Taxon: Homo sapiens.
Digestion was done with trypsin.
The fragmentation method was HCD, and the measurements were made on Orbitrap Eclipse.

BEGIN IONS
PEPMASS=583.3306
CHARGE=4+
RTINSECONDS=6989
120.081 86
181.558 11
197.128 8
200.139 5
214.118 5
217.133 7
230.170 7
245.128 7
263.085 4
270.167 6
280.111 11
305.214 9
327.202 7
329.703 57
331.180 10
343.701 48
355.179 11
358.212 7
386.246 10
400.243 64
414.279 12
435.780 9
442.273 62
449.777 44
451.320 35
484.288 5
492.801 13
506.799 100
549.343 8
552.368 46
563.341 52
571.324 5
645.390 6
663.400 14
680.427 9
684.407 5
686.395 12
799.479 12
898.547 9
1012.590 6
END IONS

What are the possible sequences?
(+304.21)-HPFLVNLFAC(+57.02)FQTK(+304.21)
Certainty: high

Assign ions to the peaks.
451.320 is y_1; 552.368 is y_2; 680.427 is y_3; 442.273 is b_1; 270.167 is b_2^2; 686.395 is b_3; 343.701 is b_3^2; 799.479 is b_4; 400.243 is b_4^2; 898.547 is b_5; 449.777 is b_5^2; 1012.590 is b_6; 506.799 is b_6^2; 563.341 is b_7^2; 663.400 is y_3-NH3; 414.279 is a_1; 214.118 is VN internal; 217.133 is PF-CO internal; 245.128 is PF internal; 327.202 is LVN internal; 358.212 is PFL internal; 571.324 is PFLVN internal; 684.407 is PFLVNL internal; 120.081 is imm F; 305.214 is tag ion

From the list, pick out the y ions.
y1, y2 and y3.

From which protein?
Serine/threonine-protein kinase N2 (PKN2, Q16513), residues 717 to 730.

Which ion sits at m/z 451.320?
The peak at m/z 451.320 is the ion y_1, which here means the last residue (K), charge 1+.

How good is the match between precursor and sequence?
The theoretical value, m/z 583.3298, yields a relative error of +1.3 ppm.